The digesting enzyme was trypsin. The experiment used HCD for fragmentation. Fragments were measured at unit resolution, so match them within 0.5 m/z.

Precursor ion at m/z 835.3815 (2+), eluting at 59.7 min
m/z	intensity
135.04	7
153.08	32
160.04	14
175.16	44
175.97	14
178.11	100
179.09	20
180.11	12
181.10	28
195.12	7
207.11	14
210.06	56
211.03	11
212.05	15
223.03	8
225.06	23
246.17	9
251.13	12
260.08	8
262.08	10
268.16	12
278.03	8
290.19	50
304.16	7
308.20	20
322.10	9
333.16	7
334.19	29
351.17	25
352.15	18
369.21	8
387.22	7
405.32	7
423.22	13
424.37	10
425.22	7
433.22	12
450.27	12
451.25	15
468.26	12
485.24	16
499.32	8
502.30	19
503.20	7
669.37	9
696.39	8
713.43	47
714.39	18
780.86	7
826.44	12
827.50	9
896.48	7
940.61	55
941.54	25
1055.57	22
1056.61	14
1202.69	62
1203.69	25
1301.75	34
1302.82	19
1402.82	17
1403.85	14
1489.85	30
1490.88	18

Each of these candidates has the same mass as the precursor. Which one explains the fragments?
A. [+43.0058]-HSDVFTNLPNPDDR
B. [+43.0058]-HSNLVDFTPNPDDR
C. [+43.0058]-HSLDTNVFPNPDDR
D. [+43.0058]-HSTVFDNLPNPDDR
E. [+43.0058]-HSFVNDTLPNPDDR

D, i.e. [+43.0058]-HSTVFDNLPNPDDR. Matching the b and y ions to the spectrum gives 11 for A, 9 for B, 9 for C, 16 for D and 10 for E.

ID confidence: 0.90
Labelled peaks: 153.08 (a1) | 175.16 (y1) | 181.10 (b1) | 268.16 (b2) | 290.19 (y2) | 351.17 (b3-H2O) | 369.21 (b3) | 387.22 (y3-H2O) | 405.32 (y3) | 450.27 (b4-H2O) | 468.26 (b4) | 485.24 (y4-NH3) | 502.30 (y4) | 503.20 (y4 iso1) | 696.39 (y6-NH3) | 713.43 (y6) | 714.39 (y6 iso1) | 940.61 (y8) | 941.54 (y8 iso1) | 1055.57 (y9) | 1056.61 (y9 iso1) | 1202.69 (y10) | 1203.69 (y10 iso1) | 1301.75 (y11) | 1302.82 (y11 iso1) | 1402.82 (y12) | 1403.85 (y12 iso1) | 1489.85 (y13) | 1490.88 (y13 iso1)